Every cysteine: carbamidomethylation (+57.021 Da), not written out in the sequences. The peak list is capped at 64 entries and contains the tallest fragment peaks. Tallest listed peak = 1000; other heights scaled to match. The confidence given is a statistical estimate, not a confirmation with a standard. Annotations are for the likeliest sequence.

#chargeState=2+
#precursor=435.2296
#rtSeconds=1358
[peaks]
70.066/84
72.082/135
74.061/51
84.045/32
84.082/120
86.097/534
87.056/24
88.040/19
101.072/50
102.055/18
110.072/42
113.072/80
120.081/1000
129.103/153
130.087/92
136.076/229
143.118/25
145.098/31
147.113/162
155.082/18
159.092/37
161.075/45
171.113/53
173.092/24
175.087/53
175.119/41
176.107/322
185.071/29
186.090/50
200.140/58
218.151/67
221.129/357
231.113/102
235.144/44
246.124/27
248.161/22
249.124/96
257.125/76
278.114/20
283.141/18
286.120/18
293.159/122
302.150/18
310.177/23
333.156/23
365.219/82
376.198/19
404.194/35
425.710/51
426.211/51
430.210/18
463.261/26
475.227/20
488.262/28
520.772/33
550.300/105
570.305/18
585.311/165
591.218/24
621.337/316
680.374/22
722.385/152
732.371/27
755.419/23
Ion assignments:
120.081 imm F
221.129 a2
621.337 y6
147.113 y1
129.103 y1-H2O
722.385 y7
84.082 imm K-NH3
550.300 y5
231.113 b2-H2O
249.124 b2
130.087 y1-NH3
365.219 y3
257.125 int AGQ
218.151 y2
200.140 y2-H2O
74.061 imm T
186.090 int GQ
101.072 imm Q
404.194 int AGQF
84.045 imm Q-NH3
145.098 int TA-CO
173.092 int TA
333.156 int GQF
155.082 int TA-H2O
302.150 b3-H2O
Possible peptides:
- FTAGQFAK (0.99)
Modified residues: none; Theoretical neutral mass: 868.4443 Da; Error: +0.4 ppm; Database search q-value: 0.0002; Protein: Flavodoxin/ferredoxin--NADP reductase (GPY51_06860, A0A6L9JHE2); Location: 31-38; Species: Photorhabdus laumondii; Order taken from the database: G4-Q5

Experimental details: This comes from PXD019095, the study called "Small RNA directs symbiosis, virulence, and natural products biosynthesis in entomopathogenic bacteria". The sample derives from Photorhabdus laumondii. The proteins had been digested by trypsin. Instrument | Q Exactive.